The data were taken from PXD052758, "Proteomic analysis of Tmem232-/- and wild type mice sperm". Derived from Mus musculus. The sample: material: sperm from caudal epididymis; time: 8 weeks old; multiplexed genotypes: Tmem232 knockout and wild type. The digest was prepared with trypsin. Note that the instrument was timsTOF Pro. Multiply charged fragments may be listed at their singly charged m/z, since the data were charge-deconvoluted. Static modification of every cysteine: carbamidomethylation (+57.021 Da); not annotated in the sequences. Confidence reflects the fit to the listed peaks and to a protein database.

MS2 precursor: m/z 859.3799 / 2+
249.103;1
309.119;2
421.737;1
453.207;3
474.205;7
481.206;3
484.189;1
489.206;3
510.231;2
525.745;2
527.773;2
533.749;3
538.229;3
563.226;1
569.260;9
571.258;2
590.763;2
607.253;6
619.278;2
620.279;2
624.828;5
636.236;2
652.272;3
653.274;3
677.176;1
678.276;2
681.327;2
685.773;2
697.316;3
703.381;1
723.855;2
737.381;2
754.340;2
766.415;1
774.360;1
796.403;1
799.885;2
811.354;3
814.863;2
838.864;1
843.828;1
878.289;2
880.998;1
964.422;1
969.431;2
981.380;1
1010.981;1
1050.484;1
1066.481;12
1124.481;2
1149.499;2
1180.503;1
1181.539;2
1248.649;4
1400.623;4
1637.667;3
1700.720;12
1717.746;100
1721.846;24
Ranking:
- PGYYGNPSQGQPCHR (0.99)
Modifications: only the fixed ones
Chemical formula: C73H104N24O23S
Theoretical neutral mass: 1716.7427 Da
Explained intensity: 56%
Source protein: Basement membrane-specific heparan sulfate proteoglycan core protein (Hspg2, Q05793)
Position in protein: 1251-1265
Precursor neutral mass: 1716.745 Da
Residues whose order the peaks leave open: P1-Y3, S8-Q9, P12-R15
Assigned peaks: y4 at 569.26, y5 at 697.32, y6 at 754.34, y8 at 969.43, y9 at 1066.48, y9++ at 533.75, y10++ at 590.76, y11++ at 619.28, y12 at 1400.62, b4 at 481.21, b5 at 538.23, b6 at 652.27, b9 at 964.42, b11 at 1149.50, a5 at 510.23, precursor at 1717.75